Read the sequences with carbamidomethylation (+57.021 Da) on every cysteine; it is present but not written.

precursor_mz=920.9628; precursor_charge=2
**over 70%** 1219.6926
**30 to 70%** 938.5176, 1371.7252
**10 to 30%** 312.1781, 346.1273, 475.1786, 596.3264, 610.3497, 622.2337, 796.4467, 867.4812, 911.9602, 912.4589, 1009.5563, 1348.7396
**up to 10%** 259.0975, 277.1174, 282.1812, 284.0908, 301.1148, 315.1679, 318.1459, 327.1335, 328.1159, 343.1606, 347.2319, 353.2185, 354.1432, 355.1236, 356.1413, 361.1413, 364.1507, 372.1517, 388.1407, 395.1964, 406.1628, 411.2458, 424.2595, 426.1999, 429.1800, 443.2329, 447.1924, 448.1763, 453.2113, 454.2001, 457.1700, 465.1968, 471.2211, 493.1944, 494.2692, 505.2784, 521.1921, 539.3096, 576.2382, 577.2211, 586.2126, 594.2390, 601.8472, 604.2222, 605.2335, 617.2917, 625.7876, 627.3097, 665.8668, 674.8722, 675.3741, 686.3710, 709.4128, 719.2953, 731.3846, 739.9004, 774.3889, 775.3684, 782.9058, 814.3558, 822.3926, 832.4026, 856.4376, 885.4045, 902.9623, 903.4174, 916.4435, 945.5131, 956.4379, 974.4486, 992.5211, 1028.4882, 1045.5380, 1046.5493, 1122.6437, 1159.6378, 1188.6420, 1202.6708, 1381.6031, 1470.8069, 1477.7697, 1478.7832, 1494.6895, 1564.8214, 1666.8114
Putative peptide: EFSEEPLAAASLGQVHR
Posterior probability: 99%
Close rivals: none
Mods: none | Precursor error: -0.3 ppm | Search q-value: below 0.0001 | Residues the ladder does not order: none
Peaks accounted for:
312.1781	y2 +HR
411.2458	y3 +V
539.3096	y4 +Q
596.3264	y5 +G
709.4128	y6 +L
796.4467	y7 +S
867.4812	y8 +A
938.5176	y9 +A
1009.5563	y10 +A
505.2784	y10++
1122.6437	y11 +L
1219.6926	y12 +P
610.3497	y12++
1348.7396	y13 +E
674.8722	y13++
1477.7697	y14 +E
1564.8214	y15 +S
782.9058	y15++
856.4376	y16++ +F
277.1174	b2 +EF
364.1507	b3 +S
493.1944	b4 +E
622.2337	b5 +E
719.2953	b6 +P
903.4174	b8 +LA
974.4486	b9 +A
1666.8114	b16
992.5211	y10-NH3
1202.6708	y12-NH3
601.8472	y12-NH3++
665.8668	y13-H2O++
774.3889	y15-NH3++
475.1786	b4-H2O
604.2222	b5-H2O
814.3558	b7-H2O
885.4045	b8-H2O
956.4379	b9-H2O
465.1968	a4
594.2390	a5
911.9602	precursor-H2O++
912.4589	precursor-NH3++
282.1812	int. PLA
328.1159	int. SEE-H2O
346.1273	int. SEE
353.2185	int. PLAA
424.2595	int. PLAAA
675.3741	y13++ iso1
1478.7832	y14 iso1

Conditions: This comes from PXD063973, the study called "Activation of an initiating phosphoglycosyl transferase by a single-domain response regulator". Sample: Myxococcus xanthus DK 1622. Cells grown exponentially in 1% CTT broth; whole-cell SLS lysis, trypsin digest and DIA, or biotin labelling, streptavidin pull-down and on-bead digest with DDA; nanoLC C18, Orbitrap Exploris 480, HCD. Sample conditions: strain: DK1622 background; material: cells. Cleaved with trypsin. Peptides were fragmented with HCD and the spectra were recorded on Orbitrap Exploris 480.